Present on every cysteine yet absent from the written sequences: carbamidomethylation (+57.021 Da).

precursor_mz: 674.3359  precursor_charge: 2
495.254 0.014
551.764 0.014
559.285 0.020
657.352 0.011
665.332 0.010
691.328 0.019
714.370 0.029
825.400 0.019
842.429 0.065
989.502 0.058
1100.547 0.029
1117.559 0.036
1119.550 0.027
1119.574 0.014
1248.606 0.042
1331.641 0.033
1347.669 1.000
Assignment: VMQFQGMK[+86.0368]HR
ID confidence: high, 85%
Elemental formula: C58H94N18O15S2
Monoisotopic mass: 1346.6587 Da
Matched intensity: 94%
Backbone bonds with an ion: 6 of 9
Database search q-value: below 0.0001
From protein: Legumain (Lgmn, O89017)
Location: 282-291
Order taken from the database: M7-R10
Assigned peaks: y7++ at 495.254; y8++ at 559.285; y4 at 657.352; precursor-H2O++ at 665.332; b6 at 691.328; y5 at 714.370; y6-NH3 at 825.400; y6 at 842.429; y7 at 989.502; y8-NH3 at 1100.547; y8 at 1117.559; y9 at 1248.606; precursor at 1347.669

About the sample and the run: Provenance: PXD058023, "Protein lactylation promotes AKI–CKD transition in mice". This one is from Mus musculus. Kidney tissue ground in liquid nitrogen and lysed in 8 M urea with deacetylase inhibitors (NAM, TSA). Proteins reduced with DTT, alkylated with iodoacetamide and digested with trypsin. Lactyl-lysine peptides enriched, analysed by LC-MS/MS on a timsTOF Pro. Conditions of this sample: material: kidney. The proteins underwent trypsin digestion. Acquisition was done on timsTOF Pro. Note that fragments of known charge are reported as if singly charged.